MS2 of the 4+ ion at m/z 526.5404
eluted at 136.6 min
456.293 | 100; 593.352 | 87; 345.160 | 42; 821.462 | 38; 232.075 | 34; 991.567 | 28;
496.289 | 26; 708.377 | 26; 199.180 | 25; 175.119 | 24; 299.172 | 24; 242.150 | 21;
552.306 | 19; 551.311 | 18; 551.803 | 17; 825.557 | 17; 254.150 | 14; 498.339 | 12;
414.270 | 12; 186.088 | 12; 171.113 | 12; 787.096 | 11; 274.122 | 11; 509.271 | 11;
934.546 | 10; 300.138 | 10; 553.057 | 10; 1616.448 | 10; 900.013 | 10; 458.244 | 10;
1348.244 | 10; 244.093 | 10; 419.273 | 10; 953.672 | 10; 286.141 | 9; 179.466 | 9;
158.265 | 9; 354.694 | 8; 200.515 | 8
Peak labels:
* 175.12 = y1 +R
* 456.29 = y4 +PAL
* 593.35 = y5 +H
* 708.38 = y6 +D
* 354.69 = y6++
* 821.46 = y7 +L
* 934.55 = y8 +L
* 991.57 = y9 +G
* 496.29 = y9++
* 232.08 = b2 +AC[+57.0215]
* 345.16 = b3 +L
* 458.24 = b4 +L
* 551.31 = y10-H2O++
* 551.80 = y10-NH3++
* 171.11 = internal GL
* 186.09 = internal QG
* 242.15 = internal LQ
* 244.09 = internal QD
* 274.12 = internal C[+57.0215]L
* 286.14 = internal DGL
* 299.17 = internal LQG
* 552.31 = y10-NH3++ iso1
Suggested sequence: AC[+57.0215]LLQDGLLQGLLDHPALR (prob. 99%)
Modifications: carbamidomethylation on C2
Elemental formula: C92H155N27O27S
Error: +0.9 ppm
Explained intensity: 75%
Cleavages seen: 10 of 18
Neutral mass: 2102.132 Da
Order not shown by the fragments: A1-C2, Q5-Q10, P16-L18

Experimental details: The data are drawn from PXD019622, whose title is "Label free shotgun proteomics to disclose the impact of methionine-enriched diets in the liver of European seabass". Species of origin: Dicentrarchus labrax. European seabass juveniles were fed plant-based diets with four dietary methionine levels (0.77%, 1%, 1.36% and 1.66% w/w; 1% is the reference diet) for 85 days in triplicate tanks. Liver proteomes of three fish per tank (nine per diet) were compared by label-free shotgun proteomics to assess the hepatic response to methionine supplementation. The sample: material: liver; time: 85 days of feeding. Peptides were generated by digestion with trypsin. Note that the instrument was Q Exactive.